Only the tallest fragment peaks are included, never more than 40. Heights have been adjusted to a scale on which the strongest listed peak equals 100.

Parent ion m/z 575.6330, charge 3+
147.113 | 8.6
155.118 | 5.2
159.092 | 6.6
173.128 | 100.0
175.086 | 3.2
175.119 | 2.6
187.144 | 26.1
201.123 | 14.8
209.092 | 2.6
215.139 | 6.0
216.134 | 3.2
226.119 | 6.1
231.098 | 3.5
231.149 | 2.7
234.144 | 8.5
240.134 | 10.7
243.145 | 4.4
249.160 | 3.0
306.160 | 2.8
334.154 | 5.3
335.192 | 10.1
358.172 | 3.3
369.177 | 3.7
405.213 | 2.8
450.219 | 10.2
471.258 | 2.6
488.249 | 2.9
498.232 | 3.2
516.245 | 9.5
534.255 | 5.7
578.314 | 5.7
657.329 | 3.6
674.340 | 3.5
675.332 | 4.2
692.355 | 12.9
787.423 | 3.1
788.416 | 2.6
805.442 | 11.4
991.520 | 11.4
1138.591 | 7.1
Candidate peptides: {"TVEEKFWLNKDTSK": 0.99}
Formula: C78H121N19O25 | Calculated monoisotopic mass: 1723.8781 Da | Precursor error: -0.5 ppm | Backbone bonds with an ion: 10 of 13 | Observed mass: 1723.877 Da | Order taken from the database: T1-V2, E3-K5
Matched peaks: 147.113 -> y1; 173.128 -> a2; 201.123 -> b2; 216.134 -> y2-H2O; 234.144 -> y2; 243.145 -> int. NK; 306.160 -> int. FW-CO; 334.154 -> int. FW; 335.192 -> y3; 358.172 -> int. NKD; 405.213 -> int. EKF; 450.219 -> y4; 471.258 -> int. LNKD; 534.255 -> int. EEKF; 578.314 -> y5; 674.340 -> y6-H2O; 675.332 -> y6-NH3; 692.355 -> y6; 787.423 -> y7-H2O; 788.416 -> y7-NH3; 805.442 -> y7; 991.520 -> y8; 1138.591 -> y9

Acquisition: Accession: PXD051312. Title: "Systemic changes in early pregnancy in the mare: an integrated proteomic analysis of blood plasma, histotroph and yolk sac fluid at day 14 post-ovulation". organism=Equus caballus. Digestion was done with trypsin. Fragmentation: HCD.